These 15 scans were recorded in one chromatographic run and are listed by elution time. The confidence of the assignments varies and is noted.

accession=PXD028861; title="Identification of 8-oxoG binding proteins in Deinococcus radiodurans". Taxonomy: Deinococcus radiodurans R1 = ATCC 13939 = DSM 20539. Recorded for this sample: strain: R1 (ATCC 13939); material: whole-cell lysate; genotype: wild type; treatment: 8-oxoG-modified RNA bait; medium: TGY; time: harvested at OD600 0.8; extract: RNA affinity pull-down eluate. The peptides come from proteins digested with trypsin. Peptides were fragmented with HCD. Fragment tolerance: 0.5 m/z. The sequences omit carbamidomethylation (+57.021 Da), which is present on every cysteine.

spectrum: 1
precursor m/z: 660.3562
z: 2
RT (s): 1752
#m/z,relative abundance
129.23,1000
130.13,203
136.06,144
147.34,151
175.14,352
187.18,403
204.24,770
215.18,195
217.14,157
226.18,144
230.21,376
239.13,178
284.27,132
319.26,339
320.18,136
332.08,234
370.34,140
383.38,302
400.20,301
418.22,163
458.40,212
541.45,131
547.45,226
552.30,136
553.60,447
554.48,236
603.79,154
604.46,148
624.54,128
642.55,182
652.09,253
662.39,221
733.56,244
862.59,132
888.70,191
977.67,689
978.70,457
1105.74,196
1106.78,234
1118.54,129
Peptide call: ITKDETTIVDGK
Match probability: 0.99
Not ruled out: none
Elemental formula: C56H98N14O22 | Theoretical neutral mass: 1318.6980 Da | Precursor error: -0.1 ppm | From protein: Chaperonin GroEL (groEL, Q9RWQ9)
Ion assignments:
y1-18	129.23
y2	204.24
y9	977.67
y9 isotope	978.70
y10^2	553.60
a2	187.18
y3	319.26
y7	733.56
b4	458.40
y10	1105.74
b2	215.18
y4	418.22
y1	147.34
y8	862.59

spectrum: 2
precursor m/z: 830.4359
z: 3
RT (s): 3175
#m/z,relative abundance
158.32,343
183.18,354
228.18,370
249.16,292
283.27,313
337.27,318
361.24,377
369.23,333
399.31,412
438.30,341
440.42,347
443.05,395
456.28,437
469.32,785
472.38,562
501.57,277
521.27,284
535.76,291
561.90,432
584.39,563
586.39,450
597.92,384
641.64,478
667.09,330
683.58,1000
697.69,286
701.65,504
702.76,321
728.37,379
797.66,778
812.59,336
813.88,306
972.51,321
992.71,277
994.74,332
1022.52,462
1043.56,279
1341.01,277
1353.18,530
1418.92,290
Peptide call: IQM[+15.9949]LASHNLLSPANGEPNVKPSR
Match probability: 0.90
Not ruled out: none
Elemental formula: C106H177N33O34S | Theoretical neutral mass: 2488.2856 Da | Precursor error: +0.1 ppm | From protein: DNA-directed RNA polymerase subunit beta' (rpoC, Q9RVW0)
Ion assignments:
y7	797.66
y5	586.39
b8^2	456.28
b7^2 or y7^2	399.31
a3	361.24
y19^2	994.74
y15-18^3	521.27

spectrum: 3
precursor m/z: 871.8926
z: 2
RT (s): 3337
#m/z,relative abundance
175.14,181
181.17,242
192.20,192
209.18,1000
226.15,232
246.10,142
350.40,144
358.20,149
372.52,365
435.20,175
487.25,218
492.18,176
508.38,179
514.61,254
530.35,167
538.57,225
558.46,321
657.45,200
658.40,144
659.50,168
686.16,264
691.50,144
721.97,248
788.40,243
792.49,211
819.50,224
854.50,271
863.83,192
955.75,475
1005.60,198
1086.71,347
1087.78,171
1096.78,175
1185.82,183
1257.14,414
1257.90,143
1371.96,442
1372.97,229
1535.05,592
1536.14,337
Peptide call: AHYDAVMYTVGASSDR
Match probability: 0.99
Not ruled out: none
Elemental formula: C74H111N21O26S | Theoretical neutral mass: 1741.7730 Da | Precursor error: -1.3 ppm | From protein: Ferredoxin/ferredoxin--NADP reductase, putative (DR_0496, Q9RX19)
Ion assignments:
b2	209.18
y14	1535.05
y9	955.75
y13	1371.96
b3	372.52
y10	1086.71
y14 isotope	1536.14
b5	558.46
b7	788.40
a2	181.17
y13 isotope	1372.97
b4	487.25
y8	792.49
b6	657.45
y11	1185.82
y1	175.14
y10 isotope	1087.78
a5	530.35
y7	691.50

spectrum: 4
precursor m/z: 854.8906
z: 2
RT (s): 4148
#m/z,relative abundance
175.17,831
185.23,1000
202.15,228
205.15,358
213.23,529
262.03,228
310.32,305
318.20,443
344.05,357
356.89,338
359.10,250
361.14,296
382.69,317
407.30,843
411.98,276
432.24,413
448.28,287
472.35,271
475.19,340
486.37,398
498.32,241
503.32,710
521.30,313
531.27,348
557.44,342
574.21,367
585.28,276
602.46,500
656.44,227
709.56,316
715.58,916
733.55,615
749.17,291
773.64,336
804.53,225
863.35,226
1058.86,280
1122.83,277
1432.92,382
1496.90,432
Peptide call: not identified

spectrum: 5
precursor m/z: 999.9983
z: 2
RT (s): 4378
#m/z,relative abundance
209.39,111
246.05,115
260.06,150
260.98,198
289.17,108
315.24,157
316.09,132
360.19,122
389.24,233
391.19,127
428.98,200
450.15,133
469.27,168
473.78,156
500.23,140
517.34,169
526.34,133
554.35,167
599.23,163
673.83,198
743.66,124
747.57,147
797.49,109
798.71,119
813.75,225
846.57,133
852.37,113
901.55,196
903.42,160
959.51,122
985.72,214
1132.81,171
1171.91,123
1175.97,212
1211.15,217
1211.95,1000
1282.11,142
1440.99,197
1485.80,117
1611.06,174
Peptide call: MEQLGTQPELIQDAGGGVR
Match probability: 0.90
Not ruled out: none
Elemental formula: C83H139N25O30S | Theoretical neutral mass: 1997.9840 Da | Precursor error: -1.0 ppm | From protein: Single-stranded DNA-binding protein (ssb, Q9RY51)
Ion assignments:
y12	1211.95
b3	389.24
y10	985.72
y14	1440.99
y16	1611.06

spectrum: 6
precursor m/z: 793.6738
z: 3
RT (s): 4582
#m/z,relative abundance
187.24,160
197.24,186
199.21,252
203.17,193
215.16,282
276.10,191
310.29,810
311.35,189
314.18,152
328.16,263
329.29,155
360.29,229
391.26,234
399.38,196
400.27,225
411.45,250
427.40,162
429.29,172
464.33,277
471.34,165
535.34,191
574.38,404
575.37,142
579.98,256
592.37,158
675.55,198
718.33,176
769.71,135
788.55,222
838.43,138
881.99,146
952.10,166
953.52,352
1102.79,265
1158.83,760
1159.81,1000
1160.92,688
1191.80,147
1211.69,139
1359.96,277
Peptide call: YTLVDPQGNFGSM[+15.9949]DGDMAAAM[+15.9949]R
Match probability: 0.85
Not ruled out: none
Elemental formula: C98H151N27O36S3 | Theoretical neutral mass: 2377.9977 Da | Precursor error: +0.8 ppm | From protein: DNA gyrase subunit A (gyrA, Q9RT53)
Ion assignments:
b5-18	574.38
y9	953.52
y4	464.33
y7^2	391.26
b3-18	360.29
y5	535.34
y3^2	197.24
y18^2	952.10
b5	592.37
b5-18 isotope	575.37
y8	838.43

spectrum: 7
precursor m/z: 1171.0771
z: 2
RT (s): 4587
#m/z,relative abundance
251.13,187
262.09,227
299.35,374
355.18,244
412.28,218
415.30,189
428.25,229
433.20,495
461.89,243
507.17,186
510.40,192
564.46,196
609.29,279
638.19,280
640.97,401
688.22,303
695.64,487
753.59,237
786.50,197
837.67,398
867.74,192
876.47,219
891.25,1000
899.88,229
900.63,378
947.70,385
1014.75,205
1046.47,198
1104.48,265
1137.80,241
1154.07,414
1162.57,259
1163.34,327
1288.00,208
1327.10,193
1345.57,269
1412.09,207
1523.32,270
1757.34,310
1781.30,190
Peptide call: QTTDDPWSALPDRYPPGTPVK
Match probability: 0.60
Not ruled out: none
Ion assignments:
y16^2	891.25
y7	695.64
b4-18	428.25
y9	1014.75

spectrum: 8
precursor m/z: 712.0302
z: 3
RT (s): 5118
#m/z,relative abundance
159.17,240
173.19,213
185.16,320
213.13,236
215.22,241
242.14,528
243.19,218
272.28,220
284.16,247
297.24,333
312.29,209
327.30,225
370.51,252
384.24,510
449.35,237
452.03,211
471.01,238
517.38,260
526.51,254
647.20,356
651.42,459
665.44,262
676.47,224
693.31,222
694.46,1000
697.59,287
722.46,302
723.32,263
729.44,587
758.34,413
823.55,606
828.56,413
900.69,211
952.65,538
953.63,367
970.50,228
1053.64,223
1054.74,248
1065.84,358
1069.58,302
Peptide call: IQPGM[+15.9949]GGTPDVIETAYLVEK
Match probability: 0.90
Not ruled out: none
Elemental formula: C94H152N22O32S | Theoretical neutral mass: 2133.0664 Da | Precursor error: +1.1 ppm | From protein: Peptidyl-prolyl cis-trans isomerase (DR_0237, Q9RXR9)
Ion assignments:
y7	823.55
y8	952.65
b2	242.14
y5	651.42
b8	758.34
y8 isotope	953.63
y9	1065.84
y6	722.46
b11	1069.58
b11-18^2	526.51
b10	970.50
b5^2	272.28

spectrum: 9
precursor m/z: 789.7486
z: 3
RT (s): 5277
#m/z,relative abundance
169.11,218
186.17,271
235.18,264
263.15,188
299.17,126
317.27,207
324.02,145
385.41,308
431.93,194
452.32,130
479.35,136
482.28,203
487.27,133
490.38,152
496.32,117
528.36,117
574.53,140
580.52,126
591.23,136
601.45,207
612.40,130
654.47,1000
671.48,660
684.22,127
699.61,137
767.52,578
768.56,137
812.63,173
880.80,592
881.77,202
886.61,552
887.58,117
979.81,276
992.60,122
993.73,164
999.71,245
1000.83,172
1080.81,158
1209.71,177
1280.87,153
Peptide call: VYLNPPVGEVSNVISQPAADAAR
Match probability: 0.90
Not ruled out: none
Elemental formula: C104H167N29O34 | Theoretical neutral mass: 2366.2230 Da | Precursor error: +0.4 ppm | From protein: PASTA domain-containing protein (DR_0350, Q9RXG3)
Ion assignments:
y7-17	654.47
y7	671.48
y9	886.61
a2	235.18
y10	999.71
y3	317.27
b2	263.15
a8	812.63
y10 isotope	1000.83
b4	490.38
y6	574.53
y9 isotope	887.58

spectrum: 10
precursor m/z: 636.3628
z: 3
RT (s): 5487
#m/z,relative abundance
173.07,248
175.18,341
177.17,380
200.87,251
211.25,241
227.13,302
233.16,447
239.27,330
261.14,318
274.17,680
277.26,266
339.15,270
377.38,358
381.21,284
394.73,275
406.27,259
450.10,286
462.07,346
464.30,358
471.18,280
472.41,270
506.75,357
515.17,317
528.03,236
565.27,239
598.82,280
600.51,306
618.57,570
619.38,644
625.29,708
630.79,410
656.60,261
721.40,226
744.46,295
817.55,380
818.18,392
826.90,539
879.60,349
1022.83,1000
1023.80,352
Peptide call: SGEPYITHPVAVAIILAR
Match probability: 0.90
Not ruled out: none
Elemental formula: C88H143N23O24 | Theoretical neutral mass: 1906.0676 Da | Precursor error: -0.6 ppm | From protein: GTP pyrophosphokinase (DR_1838, Q9RTC7)
Ion assignments:
y10	1022.83
b3	274.17
y8	826.90
y15^2	817.55
y10 isotope	1023.80
y1	175.18
y6	656.60

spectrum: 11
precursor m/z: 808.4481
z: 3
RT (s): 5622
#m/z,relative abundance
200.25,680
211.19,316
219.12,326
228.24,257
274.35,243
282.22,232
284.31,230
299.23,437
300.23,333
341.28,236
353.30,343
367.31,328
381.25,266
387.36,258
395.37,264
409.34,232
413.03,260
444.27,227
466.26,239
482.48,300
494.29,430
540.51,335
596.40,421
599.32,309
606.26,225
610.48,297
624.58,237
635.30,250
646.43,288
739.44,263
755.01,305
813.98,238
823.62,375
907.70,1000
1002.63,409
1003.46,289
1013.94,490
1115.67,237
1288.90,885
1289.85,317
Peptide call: QVAVLVPTTLLAEQHTATFVER
Match probability: 0.90
Not ruled out: none
Elemental formula: C109H179N29O33 | Theoretical neutral mass: 2422.3220 Da | Precursor error: +0.2 ppm | From protein: Transcription-repair-coupling factor (mfd, Q9RU62)
Ion assignments:
y16^2	907.70
y11	1288.90
a2	200.25
y18^2	1013.94
b3	299.23
y7	823.62
y11 isotope	1289.85
b2-17	211.19
b6	610.48
b4-17	381.25
b2	228.24
b3-17	282.22

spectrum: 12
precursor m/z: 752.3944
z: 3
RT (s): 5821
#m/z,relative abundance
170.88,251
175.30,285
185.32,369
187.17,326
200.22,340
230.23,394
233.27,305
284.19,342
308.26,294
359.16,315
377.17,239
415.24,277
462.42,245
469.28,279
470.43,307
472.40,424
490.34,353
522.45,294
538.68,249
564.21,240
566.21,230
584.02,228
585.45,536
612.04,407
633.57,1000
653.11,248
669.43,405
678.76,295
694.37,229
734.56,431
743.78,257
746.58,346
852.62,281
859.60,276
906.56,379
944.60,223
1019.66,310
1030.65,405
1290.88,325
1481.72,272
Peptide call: DVLDQAAQQSPDAGLIYPVVR
Match probability: 0.90
Not ruled out: none
Elemental formula: C99H159N27O33 | Theoretical neutral mass: 2254.1594 Da | Precursor error: +0.9 ppm | From protein: MobA-like NTP transferase domain-containing protein (DR_2329, Q9RS00)
Ion assignments:
y5	633.57
y6	746.58
a2	187.17
y4	470.43
y1	175.30
a4	415.24
y7	859.60

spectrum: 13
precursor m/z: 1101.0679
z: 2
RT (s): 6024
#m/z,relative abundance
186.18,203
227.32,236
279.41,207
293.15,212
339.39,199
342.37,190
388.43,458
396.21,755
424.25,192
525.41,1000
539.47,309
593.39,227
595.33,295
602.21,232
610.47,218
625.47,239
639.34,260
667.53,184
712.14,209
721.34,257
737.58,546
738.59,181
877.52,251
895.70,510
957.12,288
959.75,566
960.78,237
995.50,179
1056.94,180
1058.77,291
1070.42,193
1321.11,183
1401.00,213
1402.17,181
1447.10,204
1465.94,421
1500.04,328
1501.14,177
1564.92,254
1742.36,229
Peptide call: APQVEIVGSDFVPQM[+15.9949]LDLAR
Match probability: 0.90
Not ruled out: none
Elemental formula: C97H157N25O31S | Theoretical neutral mass: 2200.1198 Da | Precursor error: +0.7 ppm | From protein: Demethylmenaquinone methyltransferase (menG, Q9RRT0)
Ion assignments:
b5	525.41
b4	396.21
y8	959.75
b7	737.58
y9	1058.77
y8 isotope	960.78
a6	610.47
b3-18	279.41
y3-17	342.37
b7 isotope	738.59
y19-18^2	1056.94

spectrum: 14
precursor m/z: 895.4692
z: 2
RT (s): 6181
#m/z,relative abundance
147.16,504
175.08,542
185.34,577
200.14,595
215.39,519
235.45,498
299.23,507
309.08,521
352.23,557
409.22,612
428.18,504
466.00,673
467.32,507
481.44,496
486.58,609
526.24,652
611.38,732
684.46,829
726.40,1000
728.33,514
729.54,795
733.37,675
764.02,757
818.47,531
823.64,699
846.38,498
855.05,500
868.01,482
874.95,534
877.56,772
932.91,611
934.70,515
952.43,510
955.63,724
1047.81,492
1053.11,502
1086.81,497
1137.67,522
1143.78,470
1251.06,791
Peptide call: QAVAGILDAQTFEDALK
Match probability: 0.90
Not ruled out: none
Elemental formula: C79H128N20O27 | Theoretical neutral mass: 1788.9258 Da | Precursor error: -1.1 ppm | From protein: McrB-related protein (DR_B0143, Q9RZI5)
Ion assignments:
y11	1251.06
y7	823.64
b2	200.14
y10	1137.67
b3	299.23
y1	147.16

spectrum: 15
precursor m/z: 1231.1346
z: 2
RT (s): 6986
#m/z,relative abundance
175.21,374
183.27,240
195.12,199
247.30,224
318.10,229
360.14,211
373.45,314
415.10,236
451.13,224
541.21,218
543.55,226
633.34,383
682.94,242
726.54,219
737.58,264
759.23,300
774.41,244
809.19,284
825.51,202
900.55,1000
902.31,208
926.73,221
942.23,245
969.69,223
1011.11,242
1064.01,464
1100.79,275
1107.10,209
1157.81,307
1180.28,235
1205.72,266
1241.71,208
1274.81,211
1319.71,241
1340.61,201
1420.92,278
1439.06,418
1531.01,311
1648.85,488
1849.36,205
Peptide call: FGLPVVSLIDTQGAYPGLEAEER
Match probability: 0.99
Not ruled out: none
Elemental formula: C111H173N27O36 | Theoretical neutral mass: 2460.2537 Da | Precursor error: +0.4 ppm | From protein: Acetyl-coenzyme A carboxylase carboxyl transferase subunit alpha (accA, Q9RV16)
Ion assignments:
y8	900.55
y15	1648.85
y5	633.34
y1	175.21
y22^2	1157.81
y13	1420.92
y12	1319.71
b3	318.10
b9	926.73